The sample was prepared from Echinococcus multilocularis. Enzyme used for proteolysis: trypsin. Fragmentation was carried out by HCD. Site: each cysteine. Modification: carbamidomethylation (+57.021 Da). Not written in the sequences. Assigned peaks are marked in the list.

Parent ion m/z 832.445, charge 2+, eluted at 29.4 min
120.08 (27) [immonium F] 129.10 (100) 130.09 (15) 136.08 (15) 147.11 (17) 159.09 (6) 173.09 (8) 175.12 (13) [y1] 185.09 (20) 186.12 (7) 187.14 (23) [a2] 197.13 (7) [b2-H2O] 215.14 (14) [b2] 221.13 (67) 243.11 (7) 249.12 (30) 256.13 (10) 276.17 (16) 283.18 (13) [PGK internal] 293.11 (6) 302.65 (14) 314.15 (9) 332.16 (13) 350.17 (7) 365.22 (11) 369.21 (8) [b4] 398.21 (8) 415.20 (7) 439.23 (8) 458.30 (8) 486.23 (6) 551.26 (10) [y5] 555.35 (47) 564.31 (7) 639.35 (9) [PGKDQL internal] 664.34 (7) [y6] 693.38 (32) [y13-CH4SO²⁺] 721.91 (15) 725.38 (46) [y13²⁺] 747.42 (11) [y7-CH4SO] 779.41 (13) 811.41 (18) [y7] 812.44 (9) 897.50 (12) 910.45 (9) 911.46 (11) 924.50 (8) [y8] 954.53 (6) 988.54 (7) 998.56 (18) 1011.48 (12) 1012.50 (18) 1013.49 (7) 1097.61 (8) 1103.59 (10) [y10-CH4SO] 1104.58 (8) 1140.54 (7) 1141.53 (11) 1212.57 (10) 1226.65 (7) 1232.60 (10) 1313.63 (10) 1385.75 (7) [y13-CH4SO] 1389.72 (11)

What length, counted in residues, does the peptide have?
Peptide length = 15 residues.

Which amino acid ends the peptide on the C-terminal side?
Arginine, written R.

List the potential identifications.
  TIPGKDQLFITAM(+15.99)GR | very strong, 99%